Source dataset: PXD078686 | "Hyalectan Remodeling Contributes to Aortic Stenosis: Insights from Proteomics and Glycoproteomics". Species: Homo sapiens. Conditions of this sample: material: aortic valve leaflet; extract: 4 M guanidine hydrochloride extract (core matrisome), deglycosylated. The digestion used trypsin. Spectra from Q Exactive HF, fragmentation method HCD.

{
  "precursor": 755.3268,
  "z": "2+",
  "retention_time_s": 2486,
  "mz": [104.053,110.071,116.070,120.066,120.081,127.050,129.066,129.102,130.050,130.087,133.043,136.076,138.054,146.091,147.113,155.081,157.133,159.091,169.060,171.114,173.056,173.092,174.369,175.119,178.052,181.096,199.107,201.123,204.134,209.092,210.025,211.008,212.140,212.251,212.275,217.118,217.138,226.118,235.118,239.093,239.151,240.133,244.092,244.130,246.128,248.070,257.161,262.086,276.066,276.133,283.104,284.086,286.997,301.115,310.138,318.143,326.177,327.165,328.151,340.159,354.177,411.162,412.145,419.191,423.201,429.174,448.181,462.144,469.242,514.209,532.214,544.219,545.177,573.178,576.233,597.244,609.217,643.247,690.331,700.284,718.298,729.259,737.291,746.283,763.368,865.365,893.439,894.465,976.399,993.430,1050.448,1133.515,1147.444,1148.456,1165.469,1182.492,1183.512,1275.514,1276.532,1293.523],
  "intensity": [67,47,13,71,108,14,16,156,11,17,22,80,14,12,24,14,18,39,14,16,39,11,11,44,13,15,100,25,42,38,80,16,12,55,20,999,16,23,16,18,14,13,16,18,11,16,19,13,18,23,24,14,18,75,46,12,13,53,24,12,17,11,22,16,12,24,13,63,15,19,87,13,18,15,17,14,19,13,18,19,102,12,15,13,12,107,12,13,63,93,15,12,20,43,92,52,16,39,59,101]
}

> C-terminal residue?
Threonine, i.e. T.

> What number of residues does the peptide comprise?
It has 12 residues.

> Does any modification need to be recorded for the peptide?
Yes, this peptide carries carbamidomethylation on C3.

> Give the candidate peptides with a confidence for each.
{"KQC[Carbamidomethyl]DWFQGDQPT": "99%"}

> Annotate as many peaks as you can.
120.07: y1 | 120.08: immonium F | 133.04: immonium C(cam) | 159.09: immonium W | 173.06: GD internal | 199.11: y2-H2O | 217.12: y2 | 226.12: QP internal | 239.15: b2-H2O | 240.13: b2-NH3 | 244.09: DQ internal | 248.07: C[Carbamidomethyl]D-CO internal | 257.16: b2 | 276.07: C[Carbamidomethyl]D internal | 276.13: FQ internal | 301.12: QGD internal | 327.17: y3-H2O | 328.15: y3-NH3 | 429.17: QGDQ internal | 448.18: FQGD internal | 462.14: C[Carbamidomethyl]DW internal | 514.21: b4-H2O | 532.21: b4 | 609.22: C[Carbamidomethyl]DWF internal | 700.28: b5-H2O | 718.30: b5 | 865.37: b6 | 976.40: b7-NH3 | 993.43: b7 | 1050.45: b8 | 1148.46: b9-NH3 | 1165.47: b9 | 1275.51: b10-H2O | 1293.52: b10

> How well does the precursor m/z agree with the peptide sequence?
The deviation from the calculated m/z of 755.3250 is +2.4 ppm.

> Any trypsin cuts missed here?
missed=1; after K1.